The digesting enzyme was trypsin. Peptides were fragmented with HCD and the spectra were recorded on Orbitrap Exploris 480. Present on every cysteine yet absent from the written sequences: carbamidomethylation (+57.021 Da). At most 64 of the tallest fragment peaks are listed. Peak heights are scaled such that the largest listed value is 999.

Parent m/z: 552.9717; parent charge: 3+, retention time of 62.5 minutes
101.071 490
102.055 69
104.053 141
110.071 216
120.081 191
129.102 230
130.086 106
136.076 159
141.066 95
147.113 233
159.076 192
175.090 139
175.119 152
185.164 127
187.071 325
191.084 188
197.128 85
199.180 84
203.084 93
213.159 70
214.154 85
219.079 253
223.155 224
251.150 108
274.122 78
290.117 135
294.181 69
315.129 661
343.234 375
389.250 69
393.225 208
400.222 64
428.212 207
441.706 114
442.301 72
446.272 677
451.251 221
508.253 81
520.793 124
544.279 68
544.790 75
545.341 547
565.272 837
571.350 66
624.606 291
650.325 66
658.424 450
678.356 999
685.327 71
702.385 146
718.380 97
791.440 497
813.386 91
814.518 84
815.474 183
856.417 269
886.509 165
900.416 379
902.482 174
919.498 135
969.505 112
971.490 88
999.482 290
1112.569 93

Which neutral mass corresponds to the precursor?
It is 1655.893 Da, since (m/z − 1.00728) × 3 gives that value.

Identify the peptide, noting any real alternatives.
GLRNEDGTGVLVGLTR (prob. 0.99)

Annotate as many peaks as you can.
ion	m/z
y4	446.272
y5	545.341
y15-H2O(2+)	791.440
y6	658.424
b9	900.416
b10	999.482
y1	175.119
b9-H2O(2+)	441.706
b11	1112.569
a10	971.490
y8	814.518
b6	685.327
y3	389.250
immonium E	102.055
Likely co-fragmented peptide: GEQIIGDFAR/2 at m/z 553.28, with b2 187.071, b3 315.129, y3 393.225, b4 428.212, y4 508.253, y5 565.272, y6 678.356, y8 919.498